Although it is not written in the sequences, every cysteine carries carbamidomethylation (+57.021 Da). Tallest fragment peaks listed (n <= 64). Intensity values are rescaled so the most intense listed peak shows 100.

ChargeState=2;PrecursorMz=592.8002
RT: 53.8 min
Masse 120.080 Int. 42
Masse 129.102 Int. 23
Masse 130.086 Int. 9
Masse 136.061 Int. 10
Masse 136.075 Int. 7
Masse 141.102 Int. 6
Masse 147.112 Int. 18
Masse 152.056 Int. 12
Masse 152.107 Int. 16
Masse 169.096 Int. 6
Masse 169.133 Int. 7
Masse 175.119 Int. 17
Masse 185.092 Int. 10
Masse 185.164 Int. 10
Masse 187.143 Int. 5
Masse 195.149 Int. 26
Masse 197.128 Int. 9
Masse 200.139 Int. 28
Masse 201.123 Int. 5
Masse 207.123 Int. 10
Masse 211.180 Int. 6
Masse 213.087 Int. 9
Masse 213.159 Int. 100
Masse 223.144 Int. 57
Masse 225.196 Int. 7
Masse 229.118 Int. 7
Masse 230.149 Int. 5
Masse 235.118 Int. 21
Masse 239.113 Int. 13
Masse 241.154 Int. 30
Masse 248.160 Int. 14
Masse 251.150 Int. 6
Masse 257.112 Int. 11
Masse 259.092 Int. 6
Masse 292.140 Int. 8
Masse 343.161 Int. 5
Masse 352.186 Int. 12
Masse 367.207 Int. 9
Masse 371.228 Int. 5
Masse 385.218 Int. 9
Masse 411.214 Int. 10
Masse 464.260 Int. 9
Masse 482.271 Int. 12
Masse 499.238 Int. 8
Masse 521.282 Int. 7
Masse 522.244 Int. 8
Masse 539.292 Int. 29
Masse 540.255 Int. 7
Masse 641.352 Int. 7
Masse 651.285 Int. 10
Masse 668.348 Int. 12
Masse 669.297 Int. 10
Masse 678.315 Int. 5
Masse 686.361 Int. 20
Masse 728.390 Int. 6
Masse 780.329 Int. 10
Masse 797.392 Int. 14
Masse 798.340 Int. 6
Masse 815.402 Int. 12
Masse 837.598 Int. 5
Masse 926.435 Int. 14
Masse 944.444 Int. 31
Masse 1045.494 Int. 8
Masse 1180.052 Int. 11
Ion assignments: imm. F = 120.080, y1-H2O = 129.102, y1-NH3 = 130.086, y1 = 147.112, PH-CO internal = 207.123, a2 = 213.159, b2-H2O = 223.144, y2-H2O = 230.149, PH internal = 235.118, HT internal = 239.113, b2 = 241.154, y2 = 248.160, EE internal = 259.092, GPH internal = 292.140, b3-H2O = 352.186, y3-H2O = 367.207, y3 = 385.218, y4-H2O = 464.260, y4 = 482.271, b4 = 499.238, y5-H2O = 521.282, y5 = 539.292, y6-H2O = 668.348, y6 = 686.361, y7-H2O = 797.392, y7 = 815.402, y8-H2O = 926.435, y8 = 944.444, y9 = 1045.494
Proposed sequence: (+26)-LTEEFGPHTK
Probability: 90%
Close rivals: none in contention
Mods: an acetaldehyde adduct on the N-terminus
Theoretical neutral mass: 1183.5873 Da
Share of listed intensity explained: 63%
Bonds covered: 9 of 9
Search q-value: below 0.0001
Organism: Homo sapiens
Observed mass: 1183.586 Da
Residues the ladder does not order: none

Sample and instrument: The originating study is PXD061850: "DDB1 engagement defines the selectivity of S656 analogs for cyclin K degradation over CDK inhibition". The sample under study is from Homo sapiens. The sample: strain: OCI-AML5; material: cells. Proteins were cut into peptides with trypsin. MS2 spectra: HCD, acquired on Q Exactive HF.